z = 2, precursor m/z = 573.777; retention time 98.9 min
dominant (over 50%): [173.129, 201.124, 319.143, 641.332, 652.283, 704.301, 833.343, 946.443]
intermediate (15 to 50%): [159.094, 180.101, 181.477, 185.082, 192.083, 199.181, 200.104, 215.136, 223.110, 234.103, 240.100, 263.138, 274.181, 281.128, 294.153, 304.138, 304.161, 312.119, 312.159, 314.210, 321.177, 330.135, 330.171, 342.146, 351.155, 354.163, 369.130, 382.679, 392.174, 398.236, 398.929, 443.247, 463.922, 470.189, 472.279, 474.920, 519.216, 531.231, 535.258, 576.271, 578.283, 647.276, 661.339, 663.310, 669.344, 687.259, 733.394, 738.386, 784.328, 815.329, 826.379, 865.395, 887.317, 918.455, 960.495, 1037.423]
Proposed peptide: SLLEGQEAHY
Conf.: 99%
Molecular formula: C50H75N13O18
Intensity explained: 31%
Cleavages seen: 6 of 9
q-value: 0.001
Protein: Keratin, type I cytoskeletal 19 (Krt19, P19001)
Location: 385-394
Termini: one end was not made by the enzyme
Order taken from the database: S1-L2, E7-A8, H9-Y10
Assigned peaks:
y2 +HY	319.143
y4 +EA	519.216
y5 +Q	647.276
y6 +G	704.301
y7 +E	833.343
y8 +L	946.443
b2 +SL	201.124
b3 +L	314.210
b4 +E	443.247
y7-H2O	815.329
a2	173.129

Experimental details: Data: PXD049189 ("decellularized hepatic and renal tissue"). The sample was obtained from Mus musculus. Cleavage enzyme: trypsin. Analysis was carried out on impact II.